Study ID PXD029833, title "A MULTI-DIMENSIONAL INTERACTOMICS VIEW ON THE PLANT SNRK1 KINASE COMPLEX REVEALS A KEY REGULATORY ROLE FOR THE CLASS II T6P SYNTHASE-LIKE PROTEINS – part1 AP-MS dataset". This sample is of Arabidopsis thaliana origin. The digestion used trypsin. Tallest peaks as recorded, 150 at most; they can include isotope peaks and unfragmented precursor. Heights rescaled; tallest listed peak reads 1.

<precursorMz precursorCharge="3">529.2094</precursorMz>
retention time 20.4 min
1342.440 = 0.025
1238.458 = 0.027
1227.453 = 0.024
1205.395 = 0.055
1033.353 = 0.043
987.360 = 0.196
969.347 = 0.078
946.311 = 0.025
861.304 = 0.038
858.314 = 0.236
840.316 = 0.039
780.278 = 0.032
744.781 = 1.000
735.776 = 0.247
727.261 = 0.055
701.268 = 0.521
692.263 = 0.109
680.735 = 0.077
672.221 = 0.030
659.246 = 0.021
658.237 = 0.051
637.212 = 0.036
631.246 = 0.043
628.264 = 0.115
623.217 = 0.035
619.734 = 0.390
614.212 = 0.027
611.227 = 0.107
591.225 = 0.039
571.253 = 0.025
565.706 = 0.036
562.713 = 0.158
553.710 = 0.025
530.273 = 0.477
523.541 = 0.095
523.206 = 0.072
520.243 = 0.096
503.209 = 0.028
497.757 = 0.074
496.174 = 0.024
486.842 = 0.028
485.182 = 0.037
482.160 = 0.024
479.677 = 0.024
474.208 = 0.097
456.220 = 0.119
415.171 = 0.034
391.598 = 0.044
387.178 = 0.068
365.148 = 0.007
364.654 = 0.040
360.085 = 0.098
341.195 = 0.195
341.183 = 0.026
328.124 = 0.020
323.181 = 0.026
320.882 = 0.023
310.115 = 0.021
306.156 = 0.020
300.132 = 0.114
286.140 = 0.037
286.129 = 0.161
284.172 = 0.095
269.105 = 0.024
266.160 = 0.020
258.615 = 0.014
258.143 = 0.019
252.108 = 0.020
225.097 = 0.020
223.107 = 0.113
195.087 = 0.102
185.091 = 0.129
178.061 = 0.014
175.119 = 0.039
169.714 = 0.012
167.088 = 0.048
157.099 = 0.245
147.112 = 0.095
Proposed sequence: PSYGGHEDDGDDGHK
Confidence: 0.99
Formula: C64H88N20O28
Precursor error: -0.8 ppm
Explained intensity: 71%
Bond coverage: 13 of 14
Matched peaks:
147.112	y1+ +K
284.172	y2+ +H
341.195	y3+ +G
456.220	y4+ +D
571.253	y5+ +D
286.129	y5++
628.264	y6+ +G
858.314	y8+ +DD
987.360	y9+ +E
562.713	y10++ +H
591.225	y11++ +G
1238.458	y12+ +G
619.734	y12++
701.268	y13++ +Y
744.781	y14++ +S
185.091	b2+ +PS
300.132	b6++
364.654	b7++ +E
479.677	b9++ +DD
565.706	b11++ +GD
623.217	b12++ +D
266.160	y2-H2O+
323.181	y3-H2O+
840.316	y8-H2O+
969.347	y9-H2O+
485.182	y9-H2O++
553.710	y10-H2O++
611.227	y12-NH3++
692.263	y13-H2O++
735.776	y14-H2O++
614.212	b12-H2O++
157.099	a2+
523.206	prec-H2O+++
523.541	prec-NH3+++
195.087	int. GH
252.108	int. GGH
310.115	int. DGH
415.171	int. YGGH